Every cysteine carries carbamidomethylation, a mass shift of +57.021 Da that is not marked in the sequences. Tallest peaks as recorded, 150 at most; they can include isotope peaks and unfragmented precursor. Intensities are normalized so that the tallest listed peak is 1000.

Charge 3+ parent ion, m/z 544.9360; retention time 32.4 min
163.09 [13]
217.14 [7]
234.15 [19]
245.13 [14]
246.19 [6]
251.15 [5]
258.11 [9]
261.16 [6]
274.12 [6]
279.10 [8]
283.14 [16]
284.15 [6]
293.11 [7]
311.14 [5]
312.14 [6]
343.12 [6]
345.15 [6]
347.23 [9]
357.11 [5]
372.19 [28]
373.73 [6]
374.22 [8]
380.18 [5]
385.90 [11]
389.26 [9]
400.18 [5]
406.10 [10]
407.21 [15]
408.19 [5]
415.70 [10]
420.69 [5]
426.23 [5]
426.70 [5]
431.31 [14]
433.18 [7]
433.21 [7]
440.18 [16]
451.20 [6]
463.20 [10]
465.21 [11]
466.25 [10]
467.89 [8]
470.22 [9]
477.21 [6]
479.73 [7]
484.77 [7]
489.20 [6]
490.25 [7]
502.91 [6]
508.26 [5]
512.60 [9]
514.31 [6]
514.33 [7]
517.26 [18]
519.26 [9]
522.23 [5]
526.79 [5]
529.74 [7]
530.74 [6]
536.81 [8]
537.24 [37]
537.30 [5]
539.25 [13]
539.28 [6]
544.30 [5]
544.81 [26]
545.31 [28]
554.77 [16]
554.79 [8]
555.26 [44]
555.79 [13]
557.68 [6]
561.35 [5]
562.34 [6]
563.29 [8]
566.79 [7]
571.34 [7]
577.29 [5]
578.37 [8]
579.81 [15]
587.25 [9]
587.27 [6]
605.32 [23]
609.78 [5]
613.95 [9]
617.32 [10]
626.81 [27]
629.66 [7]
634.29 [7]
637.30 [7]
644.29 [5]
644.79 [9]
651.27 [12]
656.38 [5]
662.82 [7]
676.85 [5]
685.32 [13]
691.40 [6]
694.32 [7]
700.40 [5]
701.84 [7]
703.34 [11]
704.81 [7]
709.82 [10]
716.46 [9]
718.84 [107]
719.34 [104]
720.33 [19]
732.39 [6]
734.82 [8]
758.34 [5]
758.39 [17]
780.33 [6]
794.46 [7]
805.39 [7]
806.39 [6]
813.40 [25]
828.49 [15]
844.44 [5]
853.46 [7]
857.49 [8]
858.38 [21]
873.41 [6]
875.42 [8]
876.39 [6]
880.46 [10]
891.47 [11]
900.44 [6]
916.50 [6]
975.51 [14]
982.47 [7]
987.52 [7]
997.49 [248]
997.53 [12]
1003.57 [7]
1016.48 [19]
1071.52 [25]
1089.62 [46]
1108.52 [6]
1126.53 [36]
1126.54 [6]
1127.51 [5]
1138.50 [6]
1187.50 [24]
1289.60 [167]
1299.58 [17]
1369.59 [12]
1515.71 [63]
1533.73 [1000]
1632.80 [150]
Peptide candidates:
1. VPFYEPSHAEELSK, probability 0.99
PTMs: none
Calculated monoisotopic mass: 1631.7831 Da
Matched intensity: 65%
Source protein: Ectonucleotide pyrophosphatase/phosphodiesterase family member 3 (ENPP3, P15396)
Position in protein: 544-557
Protein's organism: Bos taurus
Labelled peaks: 234.15 is y2 | 347.23 is y3 | 605.32 is y5 | 813.40 is y7 | 407.21 is y7^2 | 900.44 is y8 | 997.49 is y9 | 1126.53 is y10 | 1289.60 is y11 | 718.84 is y12^2 | 1533.73 is y13 | 490.25 is y9-H2O^2 | 1108.52 is y10-H2O | 554.77 is y10-H2O^2 | 555.26 is y10-NH3^2 | 709.82 is y12-H2O^2 | 1515.71 is y13-H2O | 470.22 is b8-H2O^2 | 1632.80 is parent | 283.14 is internal FY-CO | 293.11 is internal YE | 311.14 is internal FY | 440.18 is internal FYE | 537.24 is internal PFYE | 634.29 is internal PFYEP | 651.27 is internal PSHAEE | 284.15 is internal FY-CO 13C | 719.34 is y12^2 13C

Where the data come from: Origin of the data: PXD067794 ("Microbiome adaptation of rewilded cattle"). organism=Bos taurus. The sample: material: feces; setting: rewilded free-ranging herd, forest and coastal foraging; extract: microbial cell protein, in-gel tryptic digest. The digestion used trypsin. The instrument was timsTOF Pro.